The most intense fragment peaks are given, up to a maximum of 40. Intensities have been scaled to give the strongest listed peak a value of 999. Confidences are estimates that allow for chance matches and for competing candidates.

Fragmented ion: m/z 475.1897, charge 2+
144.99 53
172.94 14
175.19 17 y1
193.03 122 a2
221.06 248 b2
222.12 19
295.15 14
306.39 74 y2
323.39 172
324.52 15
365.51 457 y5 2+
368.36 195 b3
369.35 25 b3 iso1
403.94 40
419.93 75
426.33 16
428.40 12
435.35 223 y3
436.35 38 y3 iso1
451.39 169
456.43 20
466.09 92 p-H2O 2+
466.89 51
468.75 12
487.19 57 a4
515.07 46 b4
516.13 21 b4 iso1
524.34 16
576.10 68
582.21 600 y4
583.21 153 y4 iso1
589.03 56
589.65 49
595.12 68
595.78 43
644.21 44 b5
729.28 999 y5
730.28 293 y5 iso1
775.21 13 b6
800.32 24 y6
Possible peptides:
1. C(mmts)AFFEMR - 0.99
PTMs: methylthio (MMTS) blocking on C1; Formula: C41H60N10O10S3; Error: -0.8 ppm; Share of listed intensity explained: 79%; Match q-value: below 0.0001

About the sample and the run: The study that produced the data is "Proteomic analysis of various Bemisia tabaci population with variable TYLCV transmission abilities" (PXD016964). This sample is of Bemisia tabaci origin. Sample details: material: whole adult insects; medium: cotton seedlings. The proteins were cleaved with trypsin. Data were collected on LTQ Orbitrap Velos. Low-resolution MS/MS; allow 0.5 m/z on fragment masses.